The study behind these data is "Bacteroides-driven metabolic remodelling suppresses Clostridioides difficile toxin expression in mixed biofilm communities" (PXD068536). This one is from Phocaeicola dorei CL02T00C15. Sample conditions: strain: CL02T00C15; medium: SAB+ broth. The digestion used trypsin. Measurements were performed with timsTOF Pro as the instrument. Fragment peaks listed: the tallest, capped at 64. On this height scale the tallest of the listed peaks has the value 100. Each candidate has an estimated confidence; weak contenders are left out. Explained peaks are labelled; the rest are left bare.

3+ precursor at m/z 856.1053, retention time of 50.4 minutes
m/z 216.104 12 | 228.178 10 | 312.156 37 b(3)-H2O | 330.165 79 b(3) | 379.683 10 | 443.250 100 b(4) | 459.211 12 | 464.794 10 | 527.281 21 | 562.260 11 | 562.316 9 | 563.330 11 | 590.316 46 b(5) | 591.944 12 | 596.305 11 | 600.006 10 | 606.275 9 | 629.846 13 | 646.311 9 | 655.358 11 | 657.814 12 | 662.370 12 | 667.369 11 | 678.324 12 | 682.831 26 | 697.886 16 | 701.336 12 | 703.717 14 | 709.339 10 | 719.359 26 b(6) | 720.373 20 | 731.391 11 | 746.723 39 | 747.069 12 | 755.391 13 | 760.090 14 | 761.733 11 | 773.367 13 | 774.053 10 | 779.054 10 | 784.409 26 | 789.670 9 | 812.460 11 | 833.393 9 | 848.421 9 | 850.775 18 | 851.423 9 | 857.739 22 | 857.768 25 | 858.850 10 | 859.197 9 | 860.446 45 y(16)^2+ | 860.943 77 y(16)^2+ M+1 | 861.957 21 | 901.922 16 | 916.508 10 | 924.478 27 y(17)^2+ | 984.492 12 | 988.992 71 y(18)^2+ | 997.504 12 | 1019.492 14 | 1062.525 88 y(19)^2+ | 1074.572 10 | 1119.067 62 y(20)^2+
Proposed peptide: DTILFEQPLDAADDKVTVYDLGK
Match probability: 60%
Not ruled out: something else 40%
Observed mass: 2565.294 Da